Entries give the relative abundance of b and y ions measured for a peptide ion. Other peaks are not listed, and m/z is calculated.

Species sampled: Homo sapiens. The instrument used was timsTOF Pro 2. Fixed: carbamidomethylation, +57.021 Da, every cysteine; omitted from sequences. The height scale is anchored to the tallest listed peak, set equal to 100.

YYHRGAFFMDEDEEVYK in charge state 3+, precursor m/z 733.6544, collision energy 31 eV
310.176 54 y2
409.245 84 y3
448.214 59 b7++
513.717 71 y8++
521.748 100 b8++
538.287 56 y4
587.269 75 b9++
644.782 60 b10++
652.771 66 y10++
667.330 40 y5
709.303 91 b11++
782.357 54 y6
895.421 46 b7
911.399 43 y7
936.915 31 y15++
945.394 77 b15++
1026.426 33 y8
1042.489 35 b8
1157.467 50 y9
1173.530 54 b9
1304.535 51 y10

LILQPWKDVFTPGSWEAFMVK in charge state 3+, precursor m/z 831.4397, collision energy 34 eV
227.175 24 b2
340.259 32 b3
377.222 22 y3
468.318 30 b4
497.790 49 b8++
524.290 20 y4
547.324 28 b9++
576.281 26 y10++
595.327 29 y5
620.858 23 b10++
626.805 37 y11++
671.382 100 b11++
748.419 32 b13++
751.450 26 b6
910.449 8 y7
949.496 23 b16++
964.474 41 y16++
985.015 25 b17++
994.572 19 b8
997.481 18 y8
1013.001 42 y17++
1054.503 28 y9
1058.549 37 b18++
1077.030 22 y18++
1093.641 30 b9
1133.572 33 y19++
1151.555 30 y10
1190.114 39 y20++
1240.709 10 b10
1252.603 28 y11
1341.757 39 b11
1399.672 18 y12

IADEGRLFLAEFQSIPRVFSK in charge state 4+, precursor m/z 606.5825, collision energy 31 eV
300.155 49 b3
367.221 61 y6++
531.309 53 y9++
604.843 100 y10++
642.321 18 b6
669.364 7 y11++
704.883 66 y12++
733.436 97 y6
755.405 42 b7
789.402 54 b14++
846.520 47 y7
902.473 35 b8
933.552 62 y8
969.552 5 y16++
1015.557 47 b9
1022.055 48 b18++
1061.610 30 y9
1208.679 37 y10
1408.758 62 y12

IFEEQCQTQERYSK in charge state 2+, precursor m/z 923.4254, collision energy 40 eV
234.145 100 y2
682.352 57 y5
810.410 53 y6
1036.440 48 b8
1327.606 54 y10
1456.649 50 y11

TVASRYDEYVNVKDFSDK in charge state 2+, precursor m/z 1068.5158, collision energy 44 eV
611.267 56 y5
739.362 100 y6
793.384 100 b7
952.473 62 y8
1214.605 55 y10

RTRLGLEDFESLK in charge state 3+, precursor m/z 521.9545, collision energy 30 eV
471.262 95 b8++
476.271 100 y4
544.796 61 b9++
584.363 83 b5
609.317 75 b10++
623.340 34 y5
652.833 70 b11++
653.854 68 y11++
704.378 46 y12++
738.367 33 y6
867.409 64 y7

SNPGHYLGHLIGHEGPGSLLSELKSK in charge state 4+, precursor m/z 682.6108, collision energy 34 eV
234.145 41 y2
362.240 51 y3
402.745 47 y7++
459.287 59 y8++
475.324 53 y4
482.225 70 b9++
493.215 69 b5
502.803 52 y9++
579.840 51 y11++
604.366 75 y5
656.279 56 b6
672.872 69 y13++
691.398 85 y6
692.349 23 b13++
756.871 13 b14++
769.363 30 b7
769.912 55 y15++
785.381 66 b15++
804.483 100 y7
826.384 24 b8
826.454 36 y16++
882.996 55 y17++
905.935 24 b18++
917.567 20 y8
962.477 45 b19++
980.037 49 y19++
1036.579 72 y20++
1061.620 37 y10
1076.527 18 b10
1118.110 35 y21++
1127.056 31 b22++

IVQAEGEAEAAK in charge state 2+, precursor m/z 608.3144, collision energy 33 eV
213.160 24 b2
218.150 22 y2
289.187 27 y3
341.218 39 b3
412.255 37 b4
418.230 26 y4
489.267 58 y5
541.298 13 b5
598.320 25 b6
618.309 17 y6
675.331 67 y7
727.362 16 b7
798.399 24 b8
804.373 50 y8
875.411 99 y9
927.442 27 b9
1003.469 100 y10
1102.537 21 y11

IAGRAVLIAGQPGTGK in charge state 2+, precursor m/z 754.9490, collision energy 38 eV
305.182 36 y3
362.203 21 y4
398.251 24 b4
459.256 100 y5
469.288 34 b5
568.357 12 b6
587.315 27 y6
644.336 20 y7
681.441 27 b7
715.373 25 y8
794.525 59 b8
828.457 16 y9
865.562 12 b9
922.583 12 b10
941.541 9 y10
1040.610 9 y11
1050.642 60 b11
1111.647 9 y12
1204.716 17 b13
1305.764 10 b14
1362.785 22 b15

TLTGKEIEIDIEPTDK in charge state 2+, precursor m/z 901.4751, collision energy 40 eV
262.140 25 y2
363.187 34 y3
373.208 22 b4
460.240 100 y4
501.303 34 b5
589.283 34 y5
630.346 23 b6
702.367 27 y6
743.430 40 b7
817.394 35 y7
930.478 37 y8
985.556 24 b9
1059.521 33 y9
1100.583 22 b10
1172.604 31 y10
1213.667 32 b11
1301.647 35 y11
1342.710 16 b12
1486.764 22 y13
1587.811 24 y14
1655.837 16 b15

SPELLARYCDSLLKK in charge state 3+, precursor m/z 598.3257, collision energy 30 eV
275.208 58 y2
314.135 68 b3
384.224 100 b7++
388.292 39 y3
427.219 71 b4
627.337 55 y10++
646.801 69 b11++
683.879 65 y11++
703.343 31 b12++
740.421 70 y12++
759.885 34 b13++
804.943 73 y13++
853.469 63 y14++
863.466 37 y7
1205.562 47 b10
1518.762 29 b13

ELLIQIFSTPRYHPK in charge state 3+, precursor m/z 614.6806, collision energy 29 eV
243.134 45 b2
244.166 20 y2
356.218 45 b3
449.748 64 y7++
469.302 18 b4
493.264 40 y8++
566.799 26 y9++
623.341 55 y10++
687.370 100 y11++
743.912 85 y12++
797.442 32 y6
800.454 44 y13++
985.521 24 y8
1132.590 44 y9
1373.732 22 y11